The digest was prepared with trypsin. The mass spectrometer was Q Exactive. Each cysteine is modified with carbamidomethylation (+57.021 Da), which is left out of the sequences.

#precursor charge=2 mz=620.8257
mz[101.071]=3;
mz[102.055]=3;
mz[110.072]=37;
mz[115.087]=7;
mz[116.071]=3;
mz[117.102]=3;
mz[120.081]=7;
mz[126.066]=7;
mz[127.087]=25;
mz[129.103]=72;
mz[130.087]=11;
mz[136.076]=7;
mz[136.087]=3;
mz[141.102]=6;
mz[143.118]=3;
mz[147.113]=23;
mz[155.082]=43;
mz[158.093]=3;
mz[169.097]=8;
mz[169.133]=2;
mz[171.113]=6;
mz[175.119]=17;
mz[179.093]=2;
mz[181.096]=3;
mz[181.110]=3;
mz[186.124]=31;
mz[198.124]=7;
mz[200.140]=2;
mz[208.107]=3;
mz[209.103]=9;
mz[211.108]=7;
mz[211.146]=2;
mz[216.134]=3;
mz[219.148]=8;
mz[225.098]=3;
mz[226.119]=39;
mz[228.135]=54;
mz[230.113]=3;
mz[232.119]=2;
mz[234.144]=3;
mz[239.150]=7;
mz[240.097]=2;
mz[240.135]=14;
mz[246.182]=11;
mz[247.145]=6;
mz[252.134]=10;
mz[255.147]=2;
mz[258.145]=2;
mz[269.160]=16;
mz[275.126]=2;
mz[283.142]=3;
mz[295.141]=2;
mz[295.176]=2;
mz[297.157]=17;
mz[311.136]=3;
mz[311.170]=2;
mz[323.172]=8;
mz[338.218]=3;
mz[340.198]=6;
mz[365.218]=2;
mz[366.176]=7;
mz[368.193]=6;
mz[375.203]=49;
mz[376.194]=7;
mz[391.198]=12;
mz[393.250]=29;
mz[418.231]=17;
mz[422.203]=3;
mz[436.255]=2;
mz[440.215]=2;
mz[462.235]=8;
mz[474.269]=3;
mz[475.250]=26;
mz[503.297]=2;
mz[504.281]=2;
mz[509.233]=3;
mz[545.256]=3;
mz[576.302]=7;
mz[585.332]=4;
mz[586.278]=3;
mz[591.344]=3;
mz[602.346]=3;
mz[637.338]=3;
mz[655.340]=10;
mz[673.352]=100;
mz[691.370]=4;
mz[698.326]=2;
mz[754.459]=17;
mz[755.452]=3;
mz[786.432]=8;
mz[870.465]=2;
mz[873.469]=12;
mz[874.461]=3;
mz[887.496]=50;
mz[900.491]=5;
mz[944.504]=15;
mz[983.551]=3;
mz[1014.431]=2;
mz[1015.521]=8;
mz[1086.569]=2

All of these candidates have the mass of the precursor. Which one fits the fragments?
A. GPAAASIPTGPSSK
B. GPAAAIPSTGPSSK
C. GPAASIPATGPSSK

A - GPAAASIPTGPSSK. The matched b and y ions number 14 for A, 12 for B and 10 for C.

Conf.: good
Matched peaks:
a_2 127.087
y_1-H2O 129.103
y_1-NH3 130.087
y_1 147.113
b_2 155.082
a_3 198.124
b_3-H2O 208.107
y_2-H2O 216.134
b_3 226.119
int. AAS 230.113
y_2 234.144
int. PAA 240.135
a_4 269.160
b_4 297.157
int. PAAA 311.170
a_5 340.198
b_5 368.193
y_4 418.231
int. PTGPS 440.215
y_5 475.250
y_6 576.302
y_7-H2O 655.340
y_7 673.352
y_8 786.432
y_9 873.469
y_10 944.504
y_12 1086.569